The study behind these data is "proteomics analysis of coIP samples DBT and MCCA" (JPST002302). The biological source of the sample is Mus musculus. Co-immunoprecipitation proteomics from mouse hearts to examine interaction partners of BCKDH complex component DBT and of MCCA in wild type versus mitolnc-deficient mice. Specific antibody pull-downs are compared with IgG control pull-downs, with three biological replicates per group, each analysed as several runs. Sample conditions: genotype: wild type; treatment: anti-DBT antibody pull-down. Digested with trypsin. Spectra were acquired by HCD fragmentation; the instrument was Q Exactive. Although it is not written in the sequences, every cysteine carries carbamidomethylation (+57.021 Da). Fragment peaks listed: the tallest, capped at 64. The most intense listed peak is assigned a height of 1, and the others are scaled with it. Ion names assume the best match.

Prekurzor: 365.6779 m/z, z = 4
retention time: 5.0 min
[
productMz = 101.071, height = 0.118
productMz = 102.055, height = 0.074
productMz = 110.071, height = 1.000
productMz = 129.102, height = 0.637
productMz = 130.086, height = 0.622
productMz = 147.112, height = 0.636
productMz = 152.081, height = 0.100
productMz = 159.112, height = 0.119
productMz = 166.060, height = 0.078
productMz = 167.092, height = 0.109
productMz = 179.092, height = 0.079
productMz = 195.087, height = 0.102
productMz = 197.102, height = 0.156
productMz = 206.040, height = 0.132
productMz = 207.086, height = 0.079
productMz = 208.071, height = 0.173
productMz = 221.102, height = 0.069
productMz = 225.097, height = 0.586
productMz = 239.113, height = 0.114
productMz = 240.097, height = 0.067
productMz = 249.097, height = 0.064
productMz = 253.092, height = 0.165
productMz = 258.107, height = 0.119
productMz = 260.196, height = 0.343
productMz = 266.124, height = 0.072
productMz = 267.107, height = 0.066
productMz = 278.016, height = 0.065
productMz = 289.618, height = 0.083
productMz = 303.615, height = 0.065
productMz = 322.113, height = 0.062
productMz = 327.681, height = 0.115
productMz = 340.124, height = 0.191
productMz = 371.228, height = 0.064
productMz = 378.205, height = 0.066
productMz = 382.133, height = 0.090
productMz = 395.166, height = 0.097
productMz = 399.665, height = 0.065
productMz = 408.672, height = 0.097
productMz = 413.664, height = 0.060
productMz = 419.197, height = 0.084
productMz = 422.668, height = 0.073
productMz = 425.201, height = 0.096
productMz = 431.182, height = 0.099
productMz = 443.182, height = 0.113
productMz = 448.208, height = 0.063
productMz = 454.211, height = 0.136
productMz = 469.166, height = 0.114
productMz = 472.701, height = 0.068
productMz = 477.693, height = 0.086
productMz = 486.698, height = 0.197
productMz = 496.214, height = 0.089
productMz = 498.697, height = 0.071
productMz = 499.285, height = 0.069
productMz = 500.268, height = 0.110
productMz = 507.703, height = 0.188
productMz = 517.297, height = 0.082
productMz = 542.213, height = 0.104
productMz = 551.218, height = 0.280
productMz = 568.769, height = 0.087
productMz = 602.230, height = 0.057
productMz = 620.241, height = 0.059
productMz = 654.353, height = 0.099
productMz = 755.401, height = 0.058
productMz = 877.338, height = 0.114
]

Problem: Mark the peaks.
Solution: 147.11 -> y1, 260.20 -> y2, 517.30 -> y4, 654.35 -> y5, 327.68 -> y5++, 755.40 -> y6, 378.21 -> y6++, 568.77 -> y9++, 425.20 -> y10+++, 454.21 -> y11+++, 129.10 -> y1-H2O, 130.09 -> y1-NH3, 371.23 -> y3-H2O, 499.29 -> y4-H2O, 500.27 -> y4-NH3, 159.11 -> a2, 322.11 -> int(SHD-H2O), 340.12 -> int(SHD), 382.13 -> int(HDE), 395.17 -> int(HQE), 469.17 -> int(SHDE), 496.21 -> int(THQE), 101.07 -> immonium Q, 102.06 -> immonium E, 110.07 -> immonium H

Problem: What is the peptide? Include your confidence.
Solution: VSHDEHTHQEIK 0.99